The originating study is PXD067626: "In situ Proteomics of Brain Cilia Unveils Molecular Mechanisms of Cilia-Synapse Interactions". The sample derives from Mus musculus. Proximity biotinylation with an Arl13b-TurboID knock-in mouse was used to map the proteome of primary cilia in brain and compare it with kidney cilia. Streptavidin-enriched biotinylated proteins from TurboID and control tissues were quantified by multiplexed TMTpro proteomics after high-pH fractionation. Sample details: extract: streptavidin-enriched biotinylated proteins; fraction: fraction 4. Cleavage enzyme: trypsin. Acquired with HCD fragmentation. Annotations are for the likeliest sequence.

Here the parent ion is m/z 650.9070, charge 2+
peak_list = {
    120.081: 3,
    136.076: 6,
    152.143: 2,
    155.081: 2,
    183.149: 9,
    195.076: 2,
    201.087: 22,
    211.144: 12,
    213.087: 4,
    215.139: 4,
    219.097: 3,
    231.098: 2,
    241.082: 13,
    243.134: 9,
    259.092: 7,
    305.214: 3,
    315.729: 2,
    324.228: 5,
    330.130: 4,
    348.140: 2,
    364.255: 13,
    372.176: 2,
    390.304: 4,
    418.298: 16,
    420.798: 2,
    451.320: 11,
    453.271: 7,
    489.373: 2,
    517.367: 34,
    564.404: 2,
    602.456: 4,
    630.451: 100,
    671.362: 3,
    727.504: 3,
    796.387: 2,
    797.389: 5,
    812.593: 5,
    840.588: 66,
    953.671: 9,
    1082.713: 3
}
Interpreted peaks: 219.097 (y(2) +EA), 348.140 (y(3) +E), 671.362 (y(6) +PLI), 418.298 (b(1) +(tmtpro)-I), 517.367 (b(2) +V), 630.451 (b(3) +I), 727.504 (b(4) +P), 840.588 (b(5) +L), 953.671 (b(6) +I), 1082.713 (b(7) +E), 201.087 (y(2)-H2O), 330.130 (y(3)-H2O), 390.304 (a(1)), 489.373 (a(2)), 602.456 (a(3)), 812.593 (a(5)), 183.149 (int. IP-CO), 211.144 (int. IP), 215.139 (int. IE-CO), 231.098 (int. EE-CO), 241.082 (int. EE-H2O), 243.134 (int. IE), 259.092 (int. EE), 324.228 (int. IPL), 372.176 (int. IEE), 453.271 (int. PLIE), 305.214 (cleaved tag)
Interpretation: (tmtpro)-IVIPLIEEA 99%
Modifications: a TMTpro tag on the N-terminus
Elemental formula: C55[13C]7H106N10[15N]2O17
Calculated mass: 1299.7974 Da
Precursor mass error: +1.5 ppm
Matched intensity: 86%
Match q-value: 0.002
Source protein: Dual specificity calcium/calmodulin-dependent 3',5'-cyclic nucleotide phosphodiesterase 1A (Pde1a, Q61481)
Observed mass: 1299.799 Da
Residues the ladder does not order: E8-A9